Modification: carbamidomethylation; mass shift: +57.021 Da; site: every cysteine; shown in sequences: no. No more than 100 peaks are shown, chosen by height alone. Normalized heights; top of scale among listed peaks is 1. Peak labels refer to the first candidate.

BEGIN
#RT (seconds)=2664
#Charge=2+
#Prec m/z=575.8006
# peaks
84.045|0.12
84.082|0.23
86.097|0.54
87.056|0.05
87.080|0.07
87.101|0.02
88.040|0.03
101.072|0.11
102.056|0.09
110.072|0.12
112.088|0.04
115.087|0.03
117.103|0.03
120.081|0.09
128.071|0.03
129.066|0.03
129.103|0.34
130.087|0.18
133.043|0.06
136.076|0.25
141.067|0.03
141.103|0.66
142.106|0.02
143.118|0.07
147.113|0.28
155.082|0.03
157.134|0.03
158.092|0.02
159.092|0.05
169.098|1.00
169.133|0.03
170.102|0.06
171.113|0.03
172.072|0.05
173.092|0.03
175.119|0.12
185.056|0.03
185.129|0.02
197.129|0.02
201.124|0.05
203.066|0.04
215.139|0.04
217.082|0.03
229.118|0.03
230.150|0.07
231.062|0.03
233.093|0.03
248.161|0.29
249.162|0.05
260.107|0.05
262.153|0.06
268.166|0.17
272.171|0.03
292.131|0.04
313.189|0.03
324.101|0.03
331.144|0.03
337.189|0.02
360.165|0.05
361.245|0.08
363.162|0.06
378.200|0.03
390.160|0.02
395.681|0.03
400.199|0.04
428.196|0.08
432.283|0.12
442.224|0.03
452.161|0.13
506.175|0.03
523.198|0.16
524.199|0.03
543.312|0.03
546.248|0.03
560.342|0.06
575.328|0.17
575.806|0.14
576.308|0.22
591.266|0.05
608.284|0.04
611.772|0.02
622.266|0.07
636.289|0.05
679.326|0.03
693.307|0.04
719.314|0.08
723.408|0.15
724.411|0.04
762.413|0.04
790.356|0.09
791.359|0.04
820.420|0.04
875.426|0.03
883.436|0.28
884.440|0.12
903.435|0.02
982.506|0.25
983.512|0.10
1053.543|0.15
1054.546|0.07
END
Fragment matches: 147.11 [y1], 248.16 [y2], 361.25 [y3], 432.28 [y4], 560.34 [y5], 723.41 [y6], 883.44 [y7], 442.22 [y7 2+], 982.51 [y8], 1053.54 [y9], 169.10 [b2], 268.17 [b3], 428.20 [b4], 591.27 [b5], 719.31 [b6], 790.36 [b7], 903.44 [b8], 129.10 [y1-H2O], 130.09 [y1-NH3], 230.15 [y2-H2O], 543.31 [y5-NH3], 141.10 [a2], 400.20 [a4], 143.12 [internal-AV-CO], 157.13 [internal-AI-CO], 171.11 [internal-AV], 185.13 [internal-AI], 197.13 [internal-IT-H2O], 215.14 [internal-IT], 260.11 [internal-VC], 292.13 [internal-YQ], 313.19 [internal-QAI], 324.10 [internal-CY], 331.14 [internal-AVC], 452.16 [internal-CYQ], 523.20 [internal-CYQA], 84.05 [immonium Q-NH3], 84.08 [immonium K-NH3], 86.10 [immonium L/I], 101.07 [immonium Q], 133.04 [immonium C(cam)], 136.08 [immonium Y], 87.10 [immonium L/I 13C], 142.11 [a2 13C], 170.10 [b2 13C], 249.16 [y2 13C], 524.20 [internal-CYQA 13C], 724.41 [y6 13C], 791.36 [b7 13C], 884.44 [y7 13C], 983.51 [y8 13C], 1054.55 [y9 13C]
Match: PAVCYQAITK [0.99]
Modified residues: only the fixed ones
Precursor mass error: +1.2 ppm
Observed mass: 1149.587 Da

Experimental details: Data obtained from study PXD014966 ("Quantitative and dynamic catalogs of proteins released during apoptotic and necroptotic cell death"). Material from Homo sapiens was analysed. Sample conditions: time: 7 h; method: label-free. Digested with trypsin. Acquired with HCD fragmentation.